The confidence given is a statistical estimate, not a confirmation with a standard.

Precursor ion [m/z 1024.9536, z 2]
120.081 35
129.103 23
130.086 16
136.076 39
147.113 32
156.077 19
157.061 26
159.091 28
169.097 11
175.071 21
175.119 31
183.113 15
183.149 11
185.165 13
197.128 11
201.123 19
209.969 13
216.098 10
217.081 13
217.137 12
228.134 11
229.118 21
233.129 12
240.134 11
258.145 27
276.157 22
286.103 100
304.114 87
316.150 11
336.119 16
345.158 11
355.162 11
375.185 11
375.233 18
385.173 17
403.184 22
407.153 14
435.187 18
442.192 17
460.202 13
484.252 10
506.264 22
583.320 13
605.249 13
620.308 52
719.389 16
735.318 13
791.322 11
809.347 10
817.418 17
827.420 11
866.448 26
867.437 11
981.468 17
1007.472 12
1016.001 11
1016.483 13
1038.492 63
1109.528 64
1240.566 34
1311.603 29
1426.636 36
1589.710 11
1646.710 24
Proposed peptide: SSEVGYDAMAGDFVNMVEK
Match probability: 99%
Modifications: none
Formula: C87H133N21O32S2
Bonds covered: 16 of 18
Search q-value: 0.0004
Protein match: 60 kDa heat shock protein, mitochondrial (HSPD1, P10809)
Location: 498-516
Fragment assignments:
120.081 35 imm F
129.103 23 y1-H2O
130.086 16 y1-NH3
136.076 39 imm Y
147.113 32 y1
156.077 19 ?
157.061 26 b2-H2O
159.091 28 ?
169.097 11 ?
175.071 21 b2
175.119 31 ?
183.113 15 ?
183.149 11 ?
185.165 13 ?
197.128 11 ?
201.123 19 int(EV-CO)
209.969 13 ?
216.098 10 ?
217.081 13 int(SE)
217.137 12 ?
228.134 11 ?
229.118 21 int(EV)
233.129 12 ?
240.134 11 ?
258.145 27 y2-H2O
276.157 22 y2
286.103 100 b3-H2O
304.114 87 b3
316.150 11 int(SEV)
336.119 16 int(GYD)
345.158 11 int(VNM)
355.162 11 ?
375.185 11 a4
375.233 18 ?
385.173 17 b4-H2O
403.184 22 b4
407.153 14 int(GYDA)
435.187 18 int(VGYD)
442.192 17 b5-H2O
460.202 13 b5
484.252 10 ?
506.264 22 y4
583.320 13 ?
605.249 13 b6-H2O
620.308 52 y5
719.389 16 y6
735.318 13 ?
791.322 11 b8-H2O
809.347 10 ?
817.418 17 ?
827.420 11 ?
866.448 26 y7
867.437 11 ?
981.468 17 y8
1007.472 12 ?
1016.001 11 ?
1016.483 13 ?
1038.492 63 y9
1109.528 64 y10
1240.566 34 y11
1311.603 29 y12
1426.636 36 y13
1589.710 11 y14
1646.710 24 y15

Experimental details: The sample comes from Homo sapiens. The sample: strain: HBMEC (human brain microvascular endothelial cells). The enzyme used for digestion was trypsin. Precursors were fragmented using HCD; instrument: Q Exactive HF.